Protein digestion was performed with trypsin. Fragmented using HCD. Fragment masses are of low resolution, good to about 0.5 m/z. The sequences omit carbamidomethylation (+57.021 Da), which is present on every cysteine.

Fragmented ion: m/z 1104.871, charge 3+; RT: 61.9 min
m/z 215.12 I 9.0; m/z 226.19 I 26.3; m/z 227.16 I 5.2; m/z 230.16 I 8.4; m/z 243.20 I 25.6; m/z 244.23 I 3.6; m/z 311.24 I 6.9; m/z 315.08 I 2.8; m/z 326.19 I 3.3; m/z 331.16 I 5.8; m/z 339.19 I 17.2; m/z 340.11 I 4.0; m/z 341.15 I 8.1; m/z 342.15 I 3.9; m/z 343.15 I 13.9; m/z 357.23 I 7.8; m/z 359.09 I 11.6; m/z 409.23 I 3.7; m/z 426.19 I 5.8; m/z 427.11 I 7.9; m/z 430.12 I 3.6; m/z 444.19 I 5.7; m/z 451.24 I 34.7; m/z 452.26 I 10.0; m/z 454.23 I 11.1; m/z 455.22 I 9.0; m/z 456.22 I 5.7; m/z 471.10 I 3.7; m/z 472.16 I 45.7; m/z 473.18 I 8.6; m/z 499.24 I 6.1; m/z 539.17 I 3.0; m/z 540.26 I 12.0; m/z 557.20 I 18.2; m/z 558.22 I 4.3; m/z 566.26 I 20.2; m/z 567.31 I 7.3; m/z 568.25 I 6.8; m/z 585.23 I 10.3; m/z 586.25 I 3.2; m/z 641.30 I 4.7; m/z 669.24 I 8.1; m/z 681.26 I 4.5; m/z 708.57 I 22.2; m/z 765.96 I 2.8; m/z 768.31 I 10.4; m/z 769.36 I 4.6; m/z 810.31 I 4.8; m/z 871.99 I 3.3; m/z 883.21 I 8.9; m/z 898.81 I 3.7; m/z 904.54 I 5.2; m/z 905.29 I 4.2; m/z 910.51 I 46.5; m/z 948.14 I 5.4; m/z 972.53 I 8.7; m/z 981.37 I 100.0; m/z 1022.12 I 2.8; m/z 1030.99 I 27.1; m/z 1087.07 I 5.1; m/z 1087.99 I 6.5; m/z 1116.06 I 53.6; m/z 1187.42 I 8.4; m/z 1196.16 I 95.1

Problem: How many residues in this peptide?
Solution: 28 residues long.

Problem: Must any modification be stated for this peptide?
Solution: No reportable modification.

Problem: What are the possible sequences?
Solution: LENDLPQLCGLVPVSFDFSTNREDDYLR - confident, 99%

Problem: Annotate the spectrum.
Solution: 981.37 [y16++], 910.51 [y23+++], 472.16 [b4+], 451.24 [y3+], 1030.99 [y17++], 226.19 [y3++], 243.20 [b2+], 708.57 [y11++], 566.26 [y4+], 557.20 [a5+], 339.19 [b3-H2O+], 454.23 [b4-H2O+], 585.23 [b5+], 452.26 [y3+ isotope], 215.12 [a2+], 883.21 [y14++ or b16-H2O++], 473.18 [b4+ isotope], 341.15 [y5++], 357.23 [b3+], 444.19 [a4+], 1087.07 [y18++], 681.26 [y5+], 586.25 [b5+ isotope]

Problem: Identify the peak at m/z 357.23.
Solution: m/z 357.23 is assigned as b3+, that is, the first 3 residues (LEN), charge 1+.

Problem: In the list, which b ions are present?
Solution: b2, b3, b4 and b5.

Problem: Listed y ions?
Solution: y3, y4, y5, y11, y16, y17, y18 and y23.

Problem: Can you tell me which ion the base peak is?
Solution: That peak, m/z 981.37, is y16++: the last 16 residues (PVSFDFSTNREDDYLR), charge 2+.